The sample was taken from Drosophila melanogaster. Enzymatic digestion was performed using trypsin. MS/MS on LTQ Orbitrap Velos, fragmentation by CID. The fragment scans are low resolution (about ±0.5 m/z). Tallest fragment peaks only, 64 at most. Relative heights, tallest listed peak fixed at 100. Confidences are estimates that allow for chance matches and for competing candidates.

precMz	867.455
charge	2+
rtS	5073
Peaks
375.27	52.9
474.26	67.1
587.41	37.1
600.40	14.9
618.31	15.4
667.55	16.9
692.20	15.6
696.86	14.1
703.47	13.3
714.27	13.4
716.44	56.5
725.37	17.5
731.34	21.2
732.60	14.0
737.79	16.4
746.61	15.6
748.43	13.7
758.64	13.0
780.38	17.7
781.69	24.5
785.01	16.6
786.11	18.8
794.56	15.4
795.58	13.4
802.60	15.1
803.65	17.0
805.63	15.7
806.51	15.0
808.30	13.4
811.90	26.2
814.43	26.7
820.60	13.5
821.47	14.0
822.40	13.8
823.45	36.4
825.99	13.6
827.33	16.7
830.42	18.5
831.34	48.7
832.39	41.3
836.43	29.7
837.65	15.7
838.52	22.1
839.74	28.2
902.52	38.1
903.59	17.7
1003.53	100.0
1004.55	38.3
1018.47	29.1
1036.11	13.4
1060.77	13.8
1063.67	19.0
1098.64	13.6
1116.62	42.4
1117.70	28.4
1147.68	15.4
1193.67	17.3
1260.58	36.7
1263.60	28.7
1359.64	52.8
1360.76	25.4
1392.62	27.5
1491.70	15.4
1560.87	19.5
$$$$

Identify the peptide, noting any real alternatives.
ELVEFLTE[Carbamidomethyl]EIVAER
Match probability: 90%

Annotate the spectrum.
y3 (375.27), y4 (474.26), y5 (587.41), y6 (716.44), y7 (902.52), y8 (1003.53), y9 (1116.62), y10 (1263.60), y11 (1392.62), y11++ (696.86), y12 (1491.70), y12++ (746.61), b5 (618.31), b6 (731.34), b8 (1018.47), b9 (1147.68), b10 (1260.58), b11 (1359.64), b7-H2O (814.43), a6 (703.47), y7 M+1 (903.59), y8 M+1 (1004.55), y9 M+1 (1117.70), b11 M+1 (1360.76)